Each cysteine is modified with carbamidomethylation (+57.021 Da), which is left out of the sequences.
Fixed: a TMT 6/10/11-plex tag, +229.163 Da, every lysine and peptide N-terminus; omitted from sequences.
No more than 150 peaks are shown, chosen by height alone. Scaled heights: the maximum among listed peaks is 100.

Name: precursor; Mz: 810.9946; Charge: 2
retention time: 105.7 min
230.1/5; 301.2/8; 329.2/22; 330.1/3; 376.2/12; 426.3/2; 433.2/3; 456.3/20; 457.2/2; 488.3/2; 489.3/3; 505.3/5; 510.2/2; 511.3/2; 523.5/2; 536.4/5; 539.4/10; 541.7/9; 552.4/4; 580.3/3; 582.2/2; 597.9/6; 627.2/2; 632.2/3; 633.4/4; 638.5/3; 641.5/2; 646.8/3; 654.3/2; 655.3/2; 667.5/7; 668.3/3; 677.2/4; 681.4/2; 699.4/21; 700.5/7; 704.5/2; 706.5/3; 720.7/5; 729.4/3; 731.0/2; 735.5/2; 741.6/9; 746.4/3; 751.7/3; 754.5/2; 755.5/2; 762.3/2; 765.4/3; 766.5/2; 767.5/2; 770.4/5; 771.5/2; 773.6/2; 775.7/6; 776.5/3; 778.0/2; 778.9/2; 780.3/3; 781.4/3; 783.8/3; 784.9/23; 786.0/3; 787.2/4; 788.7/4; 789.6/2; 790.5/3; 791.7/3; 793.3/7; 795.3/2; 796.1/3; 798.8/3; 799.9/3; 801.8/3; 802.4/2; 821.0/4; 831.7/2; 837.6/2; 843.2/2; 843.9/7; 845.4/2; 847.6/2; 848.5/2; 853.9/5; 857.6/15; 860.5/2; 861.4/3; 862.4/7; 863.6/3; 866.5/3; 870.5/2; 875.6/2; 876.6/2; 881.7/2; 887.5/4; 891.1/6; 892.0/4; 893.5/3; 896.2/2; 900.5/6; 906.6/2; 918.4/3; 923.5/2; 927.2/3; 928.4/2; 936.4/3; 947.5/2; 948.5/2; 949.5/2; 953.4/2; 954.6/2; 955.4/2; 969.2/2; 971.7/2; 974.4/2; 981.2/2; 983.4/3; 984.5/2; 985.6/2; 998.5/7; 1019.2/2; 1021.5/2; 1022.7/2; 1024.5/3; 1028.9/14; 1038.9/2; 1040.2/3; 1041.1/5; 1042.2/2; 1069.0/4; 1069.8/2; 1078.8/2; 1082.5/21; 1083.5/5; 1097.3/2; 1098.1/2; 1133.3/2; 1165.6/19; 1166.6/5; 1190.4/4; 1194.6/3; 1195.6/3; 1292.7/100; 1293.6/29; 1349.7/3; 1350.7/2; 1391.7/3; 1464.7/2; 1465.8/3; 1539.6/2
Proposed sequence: VPLPGPLFDALPR [probable]
Mods: only the fixed ones | Chemical formula: C75[13C]4H126N17[15N]O18 | Monoisotopic mass: 1619.9602 Da | Precursor mass error: +8.9 ppm | Bonds covered: 7 of 12 | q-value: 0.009 | Species: Homo sapiens | Stretches of unproven order: G5-P6, L7-D9, A10-L11, P12-R13
Assignments:
a1	301.2
b1	329.2
b2	426.3
y4	456.3
y4 isotope	457.2
a3	511.3
b3	539.4
y10++	541.7
b6	790.5
y9	985.6
y10	1082.5
y10 isotope	1083.5
b9	1165.6
b9 isotope	1166.6
y11	1195.6
y12	1292.7
y12 isotope	1293.6
b11	1349.7
b11 isotope	1350.7

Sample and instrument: The sample originates from Homo sapiens. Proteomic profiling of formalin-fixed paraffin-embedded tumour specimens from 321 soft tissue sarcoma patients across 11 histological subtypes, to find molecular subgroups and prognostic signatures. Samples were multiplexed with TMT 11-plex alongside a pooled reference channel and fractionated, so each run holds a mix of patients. Sample conditions: material: formalin-fixed paraffin-embedded tumour tissue; clinical group: soft tissue sarcoma; mixed: 10 sarcoma patient samples plus pooled reference; fraction: high-pH fraction 05. Digestion was done with trypsin. Precursors were fragmented using CID; instrument: Orbitrap Fusion Lumos. Fragment masses are of low resolution, good to about 0.5 m/z.